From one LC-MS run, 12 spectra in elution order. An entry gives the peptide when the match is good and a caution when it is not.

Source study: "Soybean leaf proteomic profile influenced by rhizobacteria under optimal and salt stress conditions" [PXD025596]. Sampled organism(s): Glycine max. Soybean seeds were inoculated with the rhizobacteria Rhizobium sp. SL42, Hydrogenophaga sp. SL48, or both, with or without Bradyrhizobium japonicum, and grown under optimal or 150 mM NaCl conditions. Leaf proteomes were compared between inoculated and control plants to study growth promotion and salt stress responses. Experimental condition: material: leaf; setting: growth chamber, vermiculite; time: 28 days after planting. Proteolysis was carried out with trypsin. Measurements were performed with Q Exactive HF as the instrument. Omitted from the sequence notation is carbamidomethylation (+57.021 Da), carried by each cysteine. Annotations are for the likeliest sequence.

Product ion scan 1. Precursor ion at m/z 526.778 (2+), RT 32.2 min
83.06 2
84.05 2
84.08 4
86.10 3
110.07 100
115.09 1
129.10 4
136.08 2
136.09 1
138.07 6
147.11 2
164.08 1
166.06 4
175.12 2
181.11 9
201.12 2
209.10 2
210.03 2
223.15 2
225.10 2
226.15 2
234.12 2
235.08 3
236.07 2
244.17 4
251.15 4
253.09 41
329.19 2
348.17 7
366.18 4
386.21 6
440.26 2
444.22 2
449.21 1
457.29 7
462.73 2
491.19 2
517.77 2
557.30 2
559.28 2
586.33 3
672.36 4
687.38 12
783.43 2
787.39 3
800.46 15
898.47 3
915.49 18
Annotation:
immonium H: 110.07
b2: 253.09
y8: 915.49
y7: 800.46
y6: 687.38
b3-18: 348.17
y4: 457.29
b3: 366.18
y1-18: 129.10
immonium K-17: 84.08
y2: 244.17
immonium L/I: 86.10
b2-18: 235.08
y5: 586.33
y8-17: 898.47
y7-17: 783.43
y2-18: 226.15
immonium E-18: 84.05
a2: 225.10
y1: 147.11
prec-18^2: 517.77
TEGR internal: 444.22
y4-17: 440.26
b4-18: 449.21
Candidates, best first: {"HDITEGRPK": "99%"}
Cleavages seen: 7 of 8

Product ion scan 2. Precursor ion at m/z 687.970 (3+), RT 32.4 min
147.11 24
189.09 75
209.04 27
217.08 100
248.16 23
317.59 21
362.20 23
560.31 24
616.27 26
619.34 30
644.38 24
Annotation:
b2: 217.08
a2: 189.09
y6: 619.34
y1: 147.11
y3: 362.20
y2: 248.16
Candidates, best first: {"SEATHDKDQDDNSGSINTK": "90%"}
Cleavages seen: 5 of 18

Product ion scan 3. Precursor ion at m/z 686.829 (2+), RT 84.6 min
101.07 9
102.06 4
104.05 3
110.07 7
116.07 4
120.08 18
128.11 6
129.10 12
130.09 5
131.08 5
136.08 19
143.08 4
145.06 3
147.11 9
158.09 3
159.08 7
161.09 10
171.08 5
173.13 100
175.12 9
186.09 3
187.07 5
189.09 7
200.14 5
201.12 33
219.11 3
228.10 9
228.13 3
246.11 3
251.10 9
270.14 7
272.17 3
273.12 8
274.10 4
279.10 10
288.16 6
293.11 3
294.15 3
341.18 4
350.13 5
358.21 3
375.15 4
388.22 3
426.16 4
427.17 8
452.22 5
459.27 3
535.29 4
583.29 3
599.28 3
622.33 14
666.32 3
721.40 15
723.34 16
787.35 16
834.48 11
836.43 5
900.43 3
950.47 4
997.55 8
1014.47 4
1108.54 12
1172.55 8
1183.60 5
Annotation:
a2: 173.13
b2: 201.12
immonium F: 120.08
y7-64: 723.34
y7: 787.35
y1-18: 129.10
y11-64: 1108.54
y1: 147.11
SAN internal: 273.12
y11: 1172.55
b3-18: 270.14
SA internal: 159.08
b3: 288.16
NI-28 internal: 200.14
SA-28 internal: 131.08
y1-17: 130.09
y4: 452.22
y8-64: 836.43
b4-18: 341.18
y5-64: 535.29
y9-64: 950.47
y9: 1014.47
immonium M: 104.05
y2: 294.15
y4-64: 388.22
y5: 599.28
y8: 900.43
AN internal: 186.09
AN-28 internal: 158.09
y6-64: 666.32
NI internal: 228.13
Candidates, best first: {"TVSANIGMFGTM[Oxidation]K": "90%"}
Cleavages seen: 9 of 12

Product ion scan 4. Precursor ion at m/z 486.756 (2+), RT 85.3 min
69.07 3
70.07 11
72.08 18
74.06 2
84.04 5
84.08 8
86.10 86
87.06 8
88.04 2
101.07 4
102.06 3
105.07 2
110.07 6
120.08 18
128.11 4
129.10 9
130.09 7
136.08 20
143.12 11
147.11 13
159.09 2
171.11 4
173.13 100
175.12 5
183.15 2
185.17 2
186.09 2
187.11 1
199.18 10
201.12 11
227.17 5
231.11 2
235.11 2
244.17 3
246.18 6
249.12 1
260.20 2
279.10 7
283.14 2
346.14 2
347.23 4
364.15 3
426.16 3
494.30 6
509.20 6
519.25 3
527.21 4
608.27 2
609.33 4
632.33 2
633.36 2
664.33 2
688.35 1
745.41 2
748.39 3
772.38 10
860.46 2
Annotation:
a2: 173.13
immonium L/I: 86.10
immonium Y: 136.08
immonium F: 120.08
immonium V: 72.08
y1: 147.11
b2: 201.12
y6: 772.38
y1-18: 129.10
immonium K-17: 84.08
y1-17: 130.09
YD internal: 279.10
y2: 246.18
y4: 494.30
YDFT internal: 527.21
y3: 347.23
y5: 609.33
DFT internal: 364.15
YDF internal: 426.16
DFT-18 internal: 346.14
immonium T: 74.06
FT-18 internal: 231.11
immonium D: 88.04
b5-18: 608.27
FT internal: 249.12
Candidates, best first: {"SIYDFTVK": "99%"}
Cleavages seen: 6 of 7

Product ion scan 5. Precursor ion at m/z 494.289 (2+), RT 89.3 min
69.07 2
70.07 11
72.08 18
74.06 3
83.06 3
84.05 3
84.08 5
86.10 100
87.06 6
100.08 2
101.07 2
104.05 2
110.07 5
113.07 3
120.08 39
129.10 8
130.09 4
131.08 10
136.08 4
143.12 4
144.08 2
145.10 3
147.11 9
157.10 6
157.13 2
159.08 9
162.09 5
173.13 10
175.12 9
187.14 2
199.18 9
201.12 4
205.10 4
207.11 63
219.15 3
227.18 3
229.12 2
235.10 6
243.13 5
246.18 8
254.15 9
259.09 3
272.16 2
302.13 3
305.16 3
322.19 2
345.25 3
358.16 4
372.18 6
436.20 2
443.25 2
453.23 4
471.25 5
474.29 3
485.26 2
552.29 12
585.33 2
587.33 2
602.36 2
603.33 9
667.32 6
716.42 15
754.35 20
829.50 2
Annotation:
immonium L/I: 86.10
immonium V: 72.08
y6: 716.42
a2: 131.08
y5: 603.33
b2: 159.08
y1: 147.11
b3-18: 254.15
y2: 246.18
y1-18: 129.10
IEE internal: 372.18
immonium K-17: 84.08
IEEV internal: 471.25
y1-17: 130.09
EEV internal: 358.16
y3: 345.25
y4: 474.29
immonium E-18: 84.05
y7: 829.50
y5-18: 585.33
IIEE internal: 485.26
SIIE internal: 443.25
b3: 272.16
Candidates, best first: {"ASIIEEVVK": "99%"}
Cleavages seen: 7 of 8
Looks chimeric with: SFSDVMFR [z=2] - y1 175.12, y2 322.19, y3 453.23, y4 552.29, y5 667.32, y6 754.35

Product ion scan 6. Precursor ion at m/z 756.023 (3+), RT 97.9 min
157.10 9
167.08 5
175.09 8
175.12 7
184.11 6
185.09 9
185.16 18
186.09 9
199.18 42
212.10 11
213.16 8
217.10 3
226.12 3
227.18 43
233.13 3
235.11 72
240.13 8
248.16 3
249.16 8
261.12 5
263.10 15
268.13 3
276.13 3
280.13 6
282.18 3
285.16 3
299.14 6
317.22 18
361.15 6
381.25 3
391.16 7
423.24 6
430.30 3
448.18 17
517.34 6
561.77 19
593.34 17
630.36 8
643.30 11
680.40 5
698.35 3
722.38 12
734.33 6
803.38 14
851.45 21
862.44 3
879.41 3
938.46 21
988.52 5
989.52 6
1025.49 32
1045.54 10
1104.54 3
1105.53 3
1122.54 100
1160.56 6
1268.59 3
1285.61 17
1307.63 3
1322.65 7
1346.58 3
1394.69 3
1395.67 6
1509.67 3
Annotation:
a2: 235.11
y8: 851.45
y3: 317.22
b4: 448.18
b2: 263.10
y15^2: 803.38
y10: 1045.54
b3: 391.16
y5: 517.34
y11: 1160.56
y9 iso1: 989.52
PNS internal: 299.14
y6: 680.40
y9: 988.52
QGV internal: 285.16
y12: 1307.63
y4: 430.30
Candidates, best first: {"DFQGVNPNSFDGHGNYSIGIK": "99%"}
Cleavages seen: 13 of 20

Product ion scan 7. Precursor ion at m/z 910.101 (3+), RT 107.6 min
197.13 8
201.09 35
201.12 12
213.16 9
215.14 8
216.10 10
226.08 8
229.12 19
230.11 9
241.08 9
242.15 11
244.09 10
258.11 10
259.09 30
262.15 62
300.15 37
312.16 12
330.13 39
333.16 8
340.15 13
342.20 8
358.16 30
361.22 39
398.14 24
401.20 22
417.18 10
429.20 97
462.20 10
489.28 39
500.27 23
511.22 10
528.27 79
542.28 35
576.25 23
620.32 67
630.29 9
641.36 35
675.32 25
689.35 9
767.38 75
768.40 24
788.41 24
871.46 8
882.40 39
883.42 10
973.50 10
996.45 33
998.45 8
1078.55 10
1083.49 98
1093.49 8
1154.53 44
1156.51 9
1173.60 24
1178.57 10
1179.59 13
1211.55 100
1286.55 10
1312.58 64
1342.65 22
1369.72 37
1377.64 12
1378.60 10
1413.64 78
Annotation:
y11: 1211.55
y9: 1083.49
b4: 429.20
b5: 528.27
y13: 1413.64
y6: 767.38
y5: 620.32
y12: 1312.58
y2: 262.15
y10: 1154.53
y3: 361.22
AEE internal: 330.13
y4: 489.28
y7: 882.40
b3: 300.15
b6: 641.36
AE internal: 201.09
y8: 996.45
EE internal: 259.09
EEV internal: 358.16
b7: 788.41
a5: 500.27
a4: 401.20
EV internal: 229.12
EEV-18 internal: 340.15
VT internal: 201.12
EN internal: 244.09
GAS internal: 216.10
FGQE internal: 462.20
b9: 973.50
QE internal: 258.11
EE-18 internal: 241.08
VI internal: 213.16
TGA internal: 230.11
EVI internal: 342.20
EN-18 internal: 226.08
FGQ internal: 333.16
Candidates, best first: {"VAEEVIFGQENVTTGASNDFMQVSR": "99%"}
Cleavages seen: 18 of 24

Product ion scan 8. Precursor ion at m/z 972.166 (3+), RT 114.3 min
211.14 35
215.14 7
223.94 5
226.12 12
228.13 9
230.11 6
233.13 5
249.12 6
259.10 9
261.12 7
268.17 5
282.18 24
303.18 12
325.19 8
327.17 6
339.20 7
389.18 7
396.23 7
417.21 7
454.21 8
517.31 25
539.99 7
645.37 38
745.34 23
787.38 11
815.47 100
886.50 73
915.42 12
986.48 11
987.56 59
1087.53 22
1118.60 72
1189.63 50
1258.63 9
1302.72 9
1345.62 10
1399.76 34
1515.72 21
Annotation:
y7: 815.47
y8: 886.50
y10: 1118.60
y9: 987.56
y11: 1189.63
y5: 645.37
PL internal: 211.14
y13: 1399.76
y4: 517.31
PLA internal: 282.18
b16: 1515.72
PAG internal: 226.12
b9: 915.42
y2: 303.18
b8: 787.38
b10: 986.48
y12: 1302.72
SGN internal: 259.10
NPL internal: 325.19
PAGPM internal: 454.21
b4: 339.20
LAMT internal: 417.21
TL internal: 215.14
b5: 396.23
QT internal: 230.11
b3: 268.17
Candidates, best first: {"VAPAGPMYQAGTLSGNPLAMTAGIQTLQR": "99%"}
Cleavages seen: 16 of 28

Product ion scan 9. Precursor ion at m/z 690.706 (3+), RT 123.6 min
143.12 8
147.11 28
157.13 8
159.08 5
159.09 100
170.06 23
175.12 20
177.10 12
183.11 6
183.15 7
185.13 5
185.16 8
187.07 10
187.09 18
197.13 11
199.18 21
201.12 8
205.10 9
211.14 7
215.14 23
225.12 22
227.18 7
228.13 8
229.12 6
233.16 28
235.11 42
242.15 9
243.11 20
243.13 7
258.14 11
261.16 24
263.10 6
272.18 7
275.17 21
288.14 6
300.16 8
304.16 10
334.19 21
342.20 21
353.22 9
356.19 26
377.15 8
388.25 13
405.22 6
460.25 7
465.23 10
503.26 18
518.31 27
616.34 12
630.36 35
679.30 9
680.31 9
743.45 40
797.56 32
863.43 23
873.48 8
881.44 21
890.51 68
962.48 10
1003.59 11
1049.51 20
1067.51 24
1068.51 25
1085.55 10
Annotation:
immonium W: 159.09
y7: 890.51
y6: 743.45
y5: 630.36
IF-28 internal: 233.16
y1: 147.11
b5: 518.31
LNQ internal: 356.19
b9 iso1: 1068.51
IF internal: 261.16
b9: 1067.51
b8-18: 863.43
b8: 881.44
y2: 275.17
PHV internal: 334.19
NQ internal: 243.11
b9-18: 1049.51
FLNQ internal: 503.26
y3: 388.25
y2-17: 258.14
y8: 1003.59
b16^2: 962.48
PHVM internal: 465.23
QI internal: 242.15
y7-17: 873.48
a2: 157.13
LN internal: 228.13
APHV internal: 405.22
b2: 185.13
Candidates, best first: {"IAPHVMMTWIFLNQIQK": "99%"}
Cleavages seen: 10 of 16

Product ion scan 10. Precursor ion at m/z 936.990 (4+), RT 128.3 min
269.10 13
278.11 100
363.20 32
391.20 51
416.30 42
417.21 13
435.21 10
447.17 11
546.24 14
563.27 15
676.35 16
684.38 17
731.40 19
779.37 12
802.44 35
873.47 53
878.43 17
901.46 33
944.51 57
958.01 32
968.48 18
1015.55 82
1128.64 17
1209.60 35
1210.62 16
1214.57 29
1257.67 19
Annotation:
b3: 278.11
y10: 1015.55
y9: 944.51
y8: 873.47
b4: 391.20
y3: 416.30
y7: 802.44
y18^2: 901.46
y19^2: 958.01
a4: 363.20
y12: 1257.67
y6: 731.40
y11: 1128.64
Candidates, best first: {"GGYIISDNSSGNKPDVILIGTGSELEIAAAAAEDLRK": "90%"}
Cleavages seen: 12 of 36

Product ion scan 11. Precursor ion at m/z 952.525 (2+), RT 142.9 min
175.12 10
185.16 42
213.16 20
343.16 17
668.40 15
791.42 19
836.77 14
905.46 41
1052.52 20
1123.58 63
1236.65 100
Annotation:
y10: 1236.65
y9: 1123.58
a2: 185.16
y7: 905.46
b2: 213.16
y8: 1052.52
y6: 791.42
VEN internal: 343.16
b6: 668.40
y1: 175.12
Candidates, best first: {"LVVENILAFNPSFWVR": "90%"}
Cleavages seen: 7 of 15

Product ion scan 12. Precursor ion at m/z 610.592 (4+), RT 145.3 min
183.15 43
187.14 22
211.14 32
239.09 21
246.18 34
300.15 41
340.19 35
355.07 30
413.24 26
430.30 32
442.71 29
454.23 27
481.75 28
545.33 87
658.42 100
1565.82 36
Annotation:
y6: 658.42
y5: 545.33
PL-28 internal: 183.15
IDA internal: 300.15
PLE internal: 340.19
y2: 246.18
y4: 430.30
PL internal: 211.14
b8-18^2: 442.71
PLEN internal: 454.23
LIDA internal: 413.24
a2: 187.14
Candidates, best first: {"LTPGHHMQLTVPLENLIDALVK": "60%"}